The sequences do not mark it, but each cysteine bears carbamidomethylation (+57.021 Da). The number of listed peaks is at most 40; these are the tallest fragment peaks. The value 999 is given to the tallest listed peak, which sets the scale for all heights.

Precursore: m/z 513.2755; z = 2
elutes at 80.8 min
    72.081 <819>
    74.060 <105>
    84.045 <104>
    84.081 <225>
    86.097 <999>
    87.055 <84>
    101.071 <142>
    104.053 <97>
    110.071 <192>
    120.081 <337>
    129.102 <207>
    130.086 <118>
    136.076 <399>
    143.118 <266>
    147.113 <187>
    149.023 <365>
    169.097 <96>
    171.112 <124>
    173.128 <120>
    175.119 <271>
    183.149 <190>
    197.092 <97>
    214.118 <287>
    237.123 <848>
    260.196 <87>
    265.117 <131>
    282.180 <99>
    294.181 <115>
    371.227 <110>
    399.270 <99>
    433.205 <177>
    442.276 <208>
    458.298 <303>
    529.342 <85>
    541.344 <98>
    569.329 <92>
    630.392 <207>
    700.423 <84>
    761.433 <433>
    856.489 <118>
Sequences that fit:
* TYMTLLQR	0.99
Modified residues: none
Monoisotopic mass: 1024.5376 Da
Error: -1.1 ppm
Matched intensity: 42%
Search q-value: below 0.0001
Order not fixed by the main ion series: T1-Y2, L5-Q7
Fragment annotation:
74.060 a(1)
84.045 Q-NH3 immonium
86.097 L/I immonium
101.071 Q immonium
104.053 M immonium
136.076 Y immonium
175.119 y(1)
237.123 a(2)
265.117 b(2)
529.342 y(4)
630.392 y(5)
761.433 y(6)

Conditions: Source species: Schistosoma mansoni. Recorded for this sample: material: male head; time: adult, 45 days after mouse infection; sex: male. The digest was prepared with trypsin.